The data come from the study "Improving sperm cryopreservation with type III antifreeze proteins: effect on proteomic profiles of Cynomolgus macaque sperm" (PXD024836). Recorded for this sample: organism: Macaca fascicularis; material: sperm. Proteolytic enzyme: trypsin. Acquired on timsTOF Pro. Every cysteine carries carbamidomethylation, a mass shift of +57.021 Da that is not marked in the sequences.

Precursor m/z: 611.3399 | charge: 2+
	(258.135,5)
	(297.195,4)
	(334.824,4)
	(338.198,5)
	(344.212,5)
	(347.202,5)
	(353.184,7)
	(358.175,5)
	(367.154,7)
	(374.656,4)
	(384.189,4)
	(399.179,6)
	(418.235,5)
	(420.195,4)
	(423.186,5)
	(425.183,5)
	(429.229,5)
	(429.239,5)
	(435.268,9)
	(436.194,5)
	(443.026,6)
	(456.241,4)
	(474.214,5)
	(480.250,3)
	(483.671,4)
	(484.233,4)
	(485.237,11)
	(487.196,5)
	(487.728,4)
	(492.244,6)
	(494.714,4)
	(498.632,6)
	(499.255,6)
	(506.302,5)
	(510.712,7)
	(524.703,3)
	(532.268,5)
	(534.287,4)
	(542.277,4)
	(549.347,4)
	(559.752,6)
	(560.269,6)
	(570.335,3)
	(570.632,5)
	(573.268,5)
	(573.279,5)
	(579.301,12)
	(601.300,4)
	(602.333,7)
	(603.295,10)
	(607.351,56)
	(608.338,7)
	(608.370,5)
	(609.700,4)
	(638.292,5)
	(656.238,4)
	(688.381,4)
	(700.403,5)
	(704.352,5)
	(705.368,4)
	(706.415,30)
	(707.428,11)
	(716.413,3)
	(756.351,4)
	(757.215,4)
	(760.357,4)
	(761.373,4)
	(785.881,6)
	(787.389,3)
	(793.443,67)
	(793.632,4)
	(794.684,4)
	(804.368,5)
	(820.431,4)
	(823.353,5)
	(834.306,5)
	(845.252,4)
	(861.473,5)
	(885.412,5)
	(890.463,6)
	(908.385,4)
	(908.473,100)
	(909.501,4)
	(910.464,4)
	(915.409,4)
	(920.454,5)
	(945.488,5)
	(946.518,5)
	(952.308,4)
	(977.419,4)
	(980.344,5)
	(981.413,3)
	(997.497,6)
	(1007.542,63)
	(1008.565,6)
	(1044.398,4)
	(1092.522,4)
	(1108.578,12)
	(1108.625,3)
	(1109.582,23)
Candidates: {"ITVDSVTAFLR": "99%"}
Modifications: none
Intensity explained: 44%
Cleavages seen: 8 of 10
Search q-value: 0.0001
Neutral mass: 1220.665 Da
Specificity: one end was not made by the enzyme
Stretches of unproven order: F9-R11
Peak identities: {"435.268": "y3", "506.302": "y4", "607.351": "y5", "706.415": "y6", "793.443": "y7", "908.473": "y8", "1007.542": "y9", "1108.578": "y10", "429.229": "b4", "418.235": "y3-17", "890.463": "y8-18", "602.333": "precursor-18^2"}